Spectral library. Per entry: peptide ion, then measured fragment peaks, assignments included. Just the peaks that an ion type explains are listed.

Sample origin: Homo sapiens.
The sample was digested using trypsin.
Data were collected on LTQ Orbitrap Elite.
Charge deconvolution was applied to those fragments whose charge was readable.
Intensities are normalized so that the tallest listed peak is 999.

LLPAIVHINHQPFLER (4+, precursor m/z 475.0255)
{110.071, 116} (imm. H); {120.081, 132} (imm. F); {141.102, 188} (int PA-CO); {169.097, 295} (int PA); {175.118, 108} (y1)
{199.181, 657} (a2); {227.176, 158} (b2); {282.182, 128} (int LPA); {350.217, 25} (int IVH); {381.248, 46} (int PAIV)
{417.247, 68} (y3); {463.744, 30} (y7++); {518.311, 40} (int PAIVH); {520.760, 31} (y8++); {525.288, 35} (y13+++)
{564.315, 49} (y4); {661.366, 986} (y5); {686.868, 34} (y11-NH3++); {743.399, 26} (y12-NH3++); {751.921, 116} (y12++)
{771.415, 84} (y6-H2O); {789.423, 48} (y6); {926.487, 34} (y7); {1040.519, 69} (y8); {1153.614, 80} (y9)
{1290.669, 308} (y10); {1389.743, 300} (y11); {1556.824, 64} (y13-NH3); {1573.857, 236} (y13); {1653.896, 114} (y14-NH3)
{1670.914, 999} (y14)
Est. probability: 99%

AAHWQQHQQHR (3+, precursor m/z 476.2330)
{110.071, 400} (imm. H); {115.087, 280} (a2); {143.082, 230} (b2); {175.119, 272} (y1); {280.143, 105} (b3)
{440.233, 127} (y3); {470.564, 69} (p-NH3+++); {568.295, 111} (y4); {705.360, 52} (y5); {722.330, 53} (b6)
{1130.527, 146} (y8-NH3); {1147.553, 465} (y8); {1284.610, 999} (y9); {1355.657, 133} (y10)
Est. probability: 99%

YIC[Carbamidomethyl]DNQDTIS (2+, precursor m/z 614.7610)
{133.043, 116} (imm. C(cam)); {136.076, 673} (imm. Y); {219.134, 300} (y2); {249.160, 999} (a2); {277.154, 460} (b2)
{389.149, 120} (int IC[Carbamidomethyl]D); {390.111, 149} (int C[Carbamidomethyl]DN); {437.186, 185} (b3); {518.168, 172} (int C[Carbamidomethyl]DNQ); {552.213, 127} (b4)
{666.257, 190} (b5); {777.293, 163} (b6-NH3); {794.312, 219} (b6); {909.342, 452} (b7); {992.378, 191} (b8-H2O)
{993.360, 361} (b8-NH3); {1010.392, 457} (b8)
Est. probability: 99%